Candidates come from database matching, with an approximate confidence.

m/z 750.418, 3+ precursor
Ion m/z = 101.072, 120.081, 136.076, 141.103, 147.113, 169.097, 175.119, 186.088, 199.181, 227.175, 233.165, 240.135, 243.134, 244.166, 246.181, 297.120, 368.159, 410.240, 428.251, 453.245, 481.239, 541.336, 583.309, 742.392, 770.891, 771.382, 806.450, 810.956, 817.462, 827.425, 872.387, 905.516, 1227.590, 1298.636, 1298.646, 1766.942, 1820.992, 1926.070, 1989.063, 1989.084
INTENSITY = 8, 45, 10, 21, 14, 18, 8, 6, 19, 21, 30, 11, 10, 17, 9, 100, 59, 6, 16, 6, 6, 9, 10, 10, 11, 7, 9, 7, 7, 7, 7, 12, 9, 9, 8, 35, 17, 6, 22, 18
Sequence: FLPAAETLLQM[+15.9949]IVAH[+57.0215]LPSPK
Estimated confidence: low, 40%
Labelled peaks: 101.072 -> imm Q, 120.081 -> imm F, 147.113 -> y1, 233.165 -> a2, 240.135 -> internal-PAA, 244.166 -> y2, 410.240 -> y4-H2O, 428.251 -> y4, 541.336 -> y5, 583.309 -> internal-PAAETL, 806.450 -> y7, 810.956 -> y14^2, 905.516 -> y8, 1820.992 -> y16, 1989.063 -> b18-NH3, 1989.084 -> y18

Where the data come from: The sample was prepared from Trypanosoma brucei. Recorded for this sample: material: cells; time: bloodstream form. The proteins were cleaved with trypsin. Run on Q Exactive. The software merged each recognised isotope cluster into one peak at charge 1.